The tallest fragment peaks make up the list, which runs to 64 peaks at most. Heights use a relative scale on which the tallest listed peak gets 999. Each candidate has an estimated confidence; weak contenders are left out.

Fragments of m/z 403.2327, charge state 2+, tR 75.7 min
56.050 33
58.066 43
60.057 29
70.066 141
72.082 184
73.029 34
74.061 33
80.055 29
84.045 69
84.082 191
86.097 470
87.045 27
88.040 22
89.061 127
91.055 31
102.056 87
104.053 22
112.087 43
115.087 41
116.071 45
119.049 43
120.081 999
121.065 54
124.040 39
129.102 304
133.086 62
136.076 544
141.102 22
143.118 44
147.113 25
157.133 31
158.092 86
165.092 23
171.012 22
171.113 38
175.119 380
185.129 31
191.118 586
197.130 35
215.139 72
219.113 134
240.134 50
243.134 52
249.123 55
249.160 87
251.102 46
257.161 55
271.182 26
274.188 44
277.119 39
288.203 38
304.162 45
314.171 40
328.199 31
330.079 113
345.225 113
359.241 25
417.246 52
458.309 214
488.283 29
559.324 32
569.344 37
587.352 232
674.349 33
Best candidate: AFELAVR 99%
Calculated mass: 804.4494 Da
Error: +1.8 ppm
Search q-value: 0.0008
Taxon: Mycolicibacterium smegmatis
Measured neutral mass: 804.451 Da
Residues whose order the peaks leave open: A1-F2
Marked peaks: F immonium at 120.081 | a(2)+ at 191.118 | L/I immonium at 86.097 | y(1)+ at 175.119 | y(5)+ at 587.352 | y(4)+ at 458.309 | V immonium at 72.082 | b(2)+ at 219.113 | y(3)+ at 345.225 | E immonium at 102.056 | y(1)-NH3+ at 158.092 | internal EL-CO at 215.139 | E-H2O immonium at 84.045 | internal FE-CO at 249.123 | y(2)-NH3+ at 257.161 | internal EL at 243.134 | y(2)+ at 274.188 | internal AV-CO at 143.118 | R-NH3 immonium at 112.087 | internal ELA at 314.171 | internal FE at 277.119 | internal AV at 171.113 | y(5)-H2O+ at 569.344 | internal LA-CO at 157.133 | internal LA at 185.129 | y(3)-NH3+ at 328.199
Probably co-isolated: YIEKDAALER (3+), giving y(2)+ at 304.162 | y(3)+ at 417.246 | y(4)+ at 488.283 | y(5)+ at 559.324 | y(6)+ at 674.349

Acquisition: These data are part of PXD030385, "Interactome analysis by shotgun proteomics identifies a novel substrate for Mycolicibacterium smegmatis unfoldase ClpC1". The sample material stems from Mycolicibacterium smegmatis MC2 155. Experimental condition: strain: MC2155; treatment: anti-FLAG co-immunoprecipitation. The peptides come from proteins digested with trypsin. Instrument | Q Exactive.